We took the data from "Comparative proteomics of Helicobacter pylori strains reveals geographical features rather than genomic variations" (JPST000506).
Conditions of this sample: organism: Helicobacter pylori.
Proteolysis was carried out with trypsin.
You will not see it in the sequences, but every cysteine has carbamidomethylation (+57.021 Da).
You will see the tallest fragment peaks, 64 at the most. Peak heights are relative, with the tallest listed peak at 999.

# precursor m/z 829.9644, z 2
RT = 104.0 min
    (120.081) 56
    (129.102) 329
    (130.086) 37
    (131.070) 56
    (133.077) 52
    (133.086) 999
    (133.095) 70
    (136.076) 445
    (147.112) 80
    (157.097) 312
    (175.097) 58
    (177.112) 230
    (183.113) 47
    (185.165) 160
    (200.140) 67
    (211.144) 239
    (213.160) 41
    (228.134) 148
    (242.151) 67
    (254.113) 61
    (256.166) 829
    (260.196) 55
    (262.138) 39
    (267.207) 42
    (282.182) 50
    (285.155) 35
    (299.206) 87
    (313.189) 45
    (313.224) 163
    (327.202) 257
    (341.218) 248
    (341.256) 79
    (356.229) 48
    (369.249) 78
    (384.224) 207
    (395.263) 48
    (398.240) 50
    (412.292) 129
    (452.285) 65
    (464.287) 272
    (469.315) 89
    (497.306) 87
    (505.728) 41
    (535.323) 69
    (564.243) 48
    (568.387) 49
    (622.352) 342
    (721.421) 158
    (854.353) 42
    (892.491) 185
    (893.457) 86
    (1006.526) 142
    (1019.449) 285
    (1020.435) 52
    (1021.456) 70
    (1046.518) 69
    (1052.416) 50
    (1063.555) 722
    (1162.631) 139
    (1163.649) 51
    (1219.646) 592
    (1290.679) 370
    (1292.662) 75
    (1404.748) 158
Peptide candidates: {"GVVIAGVGNGNVSAGFLK": "99%"}
Mods: none | Elemental formula: C74H123N21O22 | Calculated mass: 1657.9152 Da | Backbone bonds with an ion: 14 of 17
Fragment assignments:
    (120.081) 56 <immonium F>
    (129.102) 329 <a2>
    (130.086) 37 <y1-NH3>
    (131.070) 56 <?>
    (133.077) 52 <?>
    (133.086) 999 <?>
    (133.095) 70 <?>
    (136.076) 445 <?>
    (147.112) 80 <y1>
    (157.097) 312 <b2>
    (175.097) 58 <?>
    (177.112) 230 <?>
    (183.113) 47 <?>
    (185.165) 160 <int(VI-CO)>
    (200.140) 67 <?>
    (211.144) 239 <?>
    (213.160) 41 <int(VI)>
    (228.134) 148 <int(AGV)>
    (242.151) 67 <int(IAG)>
    (254.113) 61 <?>
    (256.166) 829 <b3>
    (260.196) 55 <y2>
    (262.138) 39 <?>
    (267.207) 42 <?>
    (282.182) 50 <?>
    (285.155) 35 <int(AGVG)>
    (299.206) 87 <?>
    (313.189) 45 <?>
    (313.224) 163 <?>
    (327.202) 257 <?>
    (341.218) 248 <int(VIAG)>
    (341.256) 79 <a4>
    (356.229) 48 <?>
    (369.249) 78 <b4>
    (384.224) 207 <?>
    (395.263) 48 <?>
    (398.240) 50 <?>
    (412.292) 129 <?>
    (452.285) 65 <?>
    (464.287) 272 <y4>
    (469.315) 89 <a6>
    (497.306) 87 <b6>
    (505.728) 41 <?>
    (535.323) 69 <y5>
    (564.243) 48 <?>
    (568.387) 49 <?>
    (622.352) 342 <y6>
    (721.421) 158 <y7>
    (854.353) 42 <?>
    (892.491) 185 <y9>
    (893.457) 86 <?>
    (1006.526) 142 <y10>
    (1019.449) 285 <?>
    (1020.435) 52 <?>
    (1021.456) 70 <?>
    (1046.518) 69 <y11-NH3>
    (1052.416) 50 <?>
    (1063.555) 722 <y11>
    (1162.631) 139 <y12>
    (1163.649) 51 <?>
    (1219.646) 592 <y13>
    (1290.679) 370 <y14>
    (1292.662) 75 <?>
    (1404.748) 158 <?>